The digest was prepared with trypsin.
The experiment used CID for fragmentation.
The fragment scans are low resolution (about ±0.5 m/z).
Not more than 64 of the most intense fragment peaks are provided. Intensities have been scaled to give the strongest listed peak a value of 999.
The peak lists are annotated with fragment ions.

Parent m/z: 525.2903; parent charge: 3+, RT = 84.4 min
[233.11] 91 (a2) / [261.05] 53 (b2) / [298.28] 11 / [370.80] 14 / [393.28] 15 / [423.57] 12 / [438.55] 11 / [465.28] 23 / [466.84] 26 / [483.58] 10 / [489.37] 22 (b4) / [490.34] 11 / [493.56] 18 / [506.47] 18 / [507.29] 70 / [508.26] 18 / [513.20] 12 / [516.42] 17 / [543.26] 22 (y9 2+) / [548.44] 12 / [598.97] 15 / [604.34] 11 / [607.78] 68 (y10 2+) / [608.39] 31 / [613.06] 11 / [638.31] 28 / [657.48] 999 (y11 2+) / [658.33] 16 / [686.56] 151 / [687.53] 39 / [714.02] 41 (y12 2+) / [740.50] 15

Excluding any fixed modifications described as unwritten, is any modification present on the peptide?
None to report.

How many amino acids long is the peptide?
13 residues in total.

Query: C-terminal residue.
That is lysine (K).

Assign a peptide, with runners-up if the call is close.
#1 FIVEVAWQAHFVK 0.99

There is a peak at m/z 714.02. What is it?
The ion observed at m/z 714.02 is y12 2+. It represents the last 12 residues (IVEVAWQAHFVK), charge 2+.

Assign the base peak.
That peak, m/z 657.48, is y11 2+: the last 11 residues (VEVAWQAHFVK), charge 2+.

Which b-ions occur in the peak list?
b2 and b4.